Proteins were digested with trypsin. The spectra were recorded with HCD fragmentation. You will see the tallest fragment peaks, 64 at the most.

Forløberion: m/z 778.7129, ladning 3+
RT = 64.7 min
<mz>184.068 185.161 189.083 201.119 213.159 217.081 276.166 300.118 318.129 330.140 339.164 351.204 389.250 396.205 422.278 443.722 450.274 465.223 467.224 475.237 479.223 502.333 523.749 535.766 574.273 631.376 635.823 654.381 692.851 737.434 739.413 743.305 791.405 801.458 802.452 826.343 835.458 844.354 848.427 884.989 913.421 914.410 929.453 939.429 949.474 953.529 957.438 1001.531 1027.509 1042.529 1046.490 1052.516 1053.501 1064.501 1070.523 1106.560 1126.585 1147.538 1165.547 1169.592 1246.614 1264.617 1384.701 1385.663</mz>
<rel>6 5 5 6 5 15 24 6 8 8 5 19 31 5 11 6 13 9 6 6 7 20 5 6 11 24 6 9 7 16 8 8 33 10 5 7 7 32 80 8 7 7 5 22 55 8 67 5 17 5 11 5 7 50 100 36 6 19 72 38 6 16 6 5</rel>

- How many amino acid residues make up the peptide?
  20 residues.

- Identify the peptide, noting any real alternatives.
  (+43.01)-SAQFEHTLLVTDTGC(+57.02)EILTR (confidence 0.99)

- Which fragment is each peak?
  213.159 = int(LV) | 217.081 = int(TD) | 276.166 = y2 | 300.118 = int(TDT-H2O) | 318.129 = int(TDT) | 330.140 = b3 | 389.250 = y3 | 396.205 = y6(2+) | 475.237 = y8(2+) | 479.223 = b8(2+) | 502.333 = y4 | 523.749 = y9-H2O(2+) | 535.766 = b9(2+) | 574.273 = y10-H2O(2+) | 631.376 = y5 | 635.823 = b11(2+) | 743.305 = b6 | 791.405 = y6 | 826.343 = b7-H2O | 844.354 = b7 | 848.427 = y7 | 939.429 = b8-H2O | 949.474 = y8 | 957.438 = b8 | 1042.529 = a9 | 1046.490 = y9-H2O | 1052.516 = b9-H2O | 1053.501 = b9-NH3 | 1064.501 = y9 | 1070.523 = b9 | 1147.538 = y10-H2O | 1165.547 = y10 | 1169.592 = b10 | 1246.614 = y11-H2O | 1264.617 = y11 | 1385.663 = b12

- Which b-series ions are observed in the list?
  b3, b6, b7, b8, b9, b10, b11 and b12.